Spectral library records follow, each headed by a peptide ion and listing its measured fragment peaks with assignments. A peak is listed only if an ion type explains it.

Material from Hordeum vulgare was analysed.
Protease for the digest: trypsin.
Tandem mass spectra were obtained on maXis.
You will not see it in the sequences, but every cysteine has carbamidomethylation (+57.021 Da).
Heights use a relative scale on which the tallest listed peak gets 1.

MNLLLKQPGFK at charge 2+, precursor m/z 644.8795
294.1831 0.12 y2
331.1812 0.06 a3
341.2201 0.07 int(NLL)
351.2069 0.07 y3
359.1767 0.93 b3
444.2650 0.10 a4
448.2581 1.00 y4
472.2607 0.26 b4
559.2899 0.19 y5-NH3
576.3185 0.20 y5
585.3431 0.06 b5
704.4127 0.33 y6
817.4995 0.28 y7
841.5004 0.09 b7
930.5809 0.13 y8
How sure: 99%